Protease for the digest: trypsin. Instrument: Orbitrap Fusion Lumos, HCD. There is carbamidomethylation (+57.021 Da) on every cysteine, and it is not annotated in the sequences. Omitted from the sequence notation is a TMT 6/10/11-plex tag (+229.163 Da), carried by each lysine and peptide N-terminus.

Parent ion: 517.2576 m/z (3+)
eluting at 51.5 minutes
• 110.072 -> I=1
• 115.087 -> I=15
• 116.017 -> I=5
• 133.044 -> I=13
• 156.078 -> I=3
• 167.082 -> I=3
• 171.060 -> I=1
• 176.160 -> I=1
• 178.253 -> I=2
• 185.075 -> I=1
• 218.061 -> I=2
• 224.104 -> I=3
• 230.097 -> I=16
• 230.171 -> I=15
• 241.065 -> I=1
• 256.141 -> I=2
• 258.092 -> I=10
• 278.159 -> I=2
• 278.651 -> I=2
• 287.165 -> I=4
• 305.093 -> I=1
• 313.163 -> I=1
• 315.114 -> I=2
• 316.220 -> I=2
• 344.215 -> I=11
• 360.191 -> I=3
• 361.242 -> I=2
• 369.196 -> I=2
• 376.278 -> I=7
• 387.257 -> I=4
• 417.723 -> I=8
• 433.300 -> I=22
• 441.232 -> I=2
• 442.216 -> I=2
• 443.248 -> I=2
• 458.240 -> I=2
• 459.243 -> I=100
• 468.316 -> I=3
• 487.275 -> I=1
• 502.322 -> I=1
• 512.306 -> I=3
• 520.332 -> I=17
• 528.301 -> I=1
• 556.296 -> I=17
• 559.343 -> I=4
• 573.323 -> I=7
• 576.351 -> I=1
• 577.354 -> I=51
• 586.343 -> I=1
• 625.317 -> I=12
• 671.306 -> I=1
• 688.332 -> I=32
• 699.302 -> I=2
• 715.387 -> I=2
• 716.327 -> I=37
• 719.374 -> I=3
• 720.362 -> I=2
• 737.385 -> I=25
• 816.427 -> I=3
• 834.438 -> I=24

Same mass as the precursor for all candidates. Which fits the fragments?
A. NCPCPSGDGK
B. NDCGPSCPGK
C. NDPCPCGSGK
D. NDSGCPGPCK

Best fit: C

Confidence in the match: 0.99
Peak annotations: 133.04 -> imm C(cam); 218.06 -> CG internal; 230.10 -> PC-CO internal; 230.17 -> whole tag; 258.09 -> PC internal; 305.09 -> CGS internal; 315.11 -> PCG internal; 316.22 -> a1; 344.22 -> b1; 360.19 -> y5-H2O^2; 369.20 -> y5^2; 376.28 -> y1; 417.72 -> y6^2; 433.30 -> y2; 441.23 -> b2-H2O; 442.22 -> b2-NH3; 459.24 -> b2; 502.32 -> y3-H2O; 520.33 -> y3; 528.30 -> a3; 556.30 -> b3; 559.34 -> y4-H2O; 577.35 -> y4; 688.33 -> a4; 699.30 -> b4-NH3; 716.33 -> b4; 719.37 -> y5-H2O; 720.36 -> y5-NH3; 737.39 -> y5; 816.43 -> y6-H2O; 834.44 -> y6